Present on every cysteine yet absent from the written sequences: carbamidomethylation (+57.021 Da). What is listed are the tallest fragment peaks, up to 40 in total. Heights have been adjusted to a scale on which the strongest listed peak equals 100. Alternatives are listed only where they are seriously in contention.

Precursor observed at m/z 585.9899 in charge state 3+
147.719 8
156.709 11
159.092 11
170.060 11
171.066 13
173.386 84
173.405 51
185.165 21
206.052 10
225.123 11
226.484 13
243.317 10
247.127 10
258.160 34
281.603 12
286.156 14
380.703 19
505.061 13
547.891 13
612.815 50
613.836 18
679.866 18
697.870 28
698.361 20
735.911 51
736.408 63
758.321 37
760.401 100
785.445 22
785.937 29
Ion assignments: 159.092: imm W; 258.160: a(2); 286.156: b(2); 380.703: y(7)++; 613.836: y(11)-NH3++; 735.911: y(13)++; 736.408: y(13)++ isotope; 760.401: y(7); 785.445: y(14)++
Possible peptides:
1) WVINQNKLPGTTAWK (low)
Observed mass: 1754.948 Da

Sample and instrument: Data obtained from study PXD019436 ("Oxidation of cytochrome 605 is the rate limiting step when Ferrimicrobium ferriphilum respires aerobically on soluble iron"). The origin of the sample is Ferrimicrobium acidiphilum DSM 19497. Sample conditions: run type: fraction series; strain: DSM 19497; material: cells; fraction: basic reverse phase fraction 03. The sample was digested using trypsin. The mass spectrometer used was Orbitrap Fusion, with HCD as the fragmentation method.